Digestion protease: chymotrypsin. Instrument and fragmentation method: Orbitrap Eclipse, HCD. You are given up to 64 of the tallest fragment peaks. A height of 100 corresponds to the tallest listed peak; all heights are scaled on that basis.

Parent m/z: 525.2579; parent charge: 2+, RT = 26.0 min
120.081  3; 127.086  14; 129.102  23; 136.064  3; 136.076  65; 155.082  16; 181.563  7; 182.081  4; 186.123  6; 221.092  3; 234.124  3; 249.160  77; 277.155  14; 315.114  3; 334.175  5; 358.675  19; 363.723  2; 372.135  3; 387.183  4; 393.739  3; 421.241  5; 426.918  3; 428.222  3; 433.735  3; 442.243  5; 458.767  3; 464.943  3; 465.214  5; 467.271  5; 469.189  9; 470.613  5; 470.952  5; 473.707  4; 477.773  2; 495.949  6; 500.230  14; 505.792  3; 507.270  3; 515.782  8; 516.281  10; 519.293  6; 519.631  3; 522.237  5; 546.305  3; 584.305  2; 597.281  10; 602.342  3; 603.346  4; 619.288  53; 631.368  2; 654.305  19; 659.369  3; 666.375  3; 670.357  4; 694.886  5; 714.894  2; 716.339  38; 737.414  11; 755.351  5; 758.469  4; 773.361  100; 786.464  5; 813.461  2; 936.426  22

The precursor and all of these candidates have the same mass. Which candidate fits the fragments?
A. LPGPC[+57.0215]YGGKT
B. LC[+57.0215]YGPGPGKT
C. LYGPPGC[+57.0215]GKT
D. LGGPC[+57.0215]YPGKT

Choice C (LYGPPGC[+57.0215]GKT).

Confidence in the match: very high
Peak assignments:
465.214: y4
522.237: y5
619.288: y6
716.339: y7
358.675: y7^2
773.361: y8
387.183: y8^2
936.426: y9
277.155: b2
334.175: b3
755.351: y8-H2O
249.160: a2
127.086: int(GP-CO)
155.082: int(GP)
186.123: int(GK)
221.092: int(YG)
315.114: int(PGC[+57.0215])
372.135: int(PGC[+57.0215]G)
469.189: int(PPGC[+57.0215]G)
500.230: int(PGC[+57.0215]GK)
597.281: int(PPGC[+57.0215]GK)
136.076: Y immonium